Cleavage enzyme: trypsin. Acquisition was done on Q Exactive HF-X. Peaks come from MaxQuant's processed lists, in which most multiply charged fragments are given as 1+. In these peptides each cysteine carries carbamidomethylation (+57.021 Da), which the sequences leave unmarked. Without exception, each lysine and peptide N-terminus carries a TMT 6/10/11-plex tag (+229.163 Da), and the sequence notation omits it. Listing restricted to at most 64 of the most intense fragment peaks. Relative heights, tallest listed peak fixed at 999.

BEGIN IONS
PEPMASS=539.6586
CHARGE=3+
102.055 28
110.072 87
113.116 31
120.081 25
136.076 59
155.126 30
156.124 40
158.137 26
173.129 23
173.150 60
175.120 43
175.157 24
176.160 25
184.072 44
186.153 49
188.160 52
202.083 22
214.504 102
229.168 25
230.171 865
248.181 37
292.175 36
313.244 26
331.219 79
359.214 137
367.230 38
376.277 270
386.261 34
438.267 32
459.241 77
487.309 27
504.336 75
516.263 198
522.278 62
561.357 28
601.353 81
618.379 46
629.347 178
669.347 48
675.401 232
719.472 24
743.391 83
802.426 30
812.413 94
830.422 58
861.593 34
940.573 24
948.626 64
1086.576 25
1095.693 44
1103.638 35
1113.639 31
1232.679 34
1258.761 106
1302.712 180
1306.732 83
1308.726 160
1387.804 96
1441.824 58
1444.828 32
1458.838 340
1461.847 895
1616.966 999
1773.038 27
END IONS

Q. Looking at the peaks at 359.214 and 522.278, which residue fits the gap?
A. gap=163.064; residue=tyrosine (Y); residue mass=163.063

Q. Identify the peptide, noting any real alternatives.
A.
1) EYFSKQK | 0.99

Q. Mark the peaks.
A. parent at 1616.966, cleaved tag at 230.171, y1 at 376.277, b1 at 359.214, y6 at 1258.761, a1 at 331.219, y2 at 504.336, y4 at 948.626, b2 at 522.278, immonium Y at 136.076, b3 at 669.347, y5 at 1095.693, y3 at 861.593, b5 at 1113.639, immonium E at 102.055, y2-NH3 at 487.309, immonium F at 120.081

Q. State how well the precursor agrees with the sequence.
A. Theoretical m/z 539.6587; mass error -0.2 ppm.

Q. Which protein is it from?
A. Peroxiredoxin-1 (PRDX1, Q06830), residues 193 to 199.

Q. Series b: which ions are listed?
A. b1, b2, b3 and b5.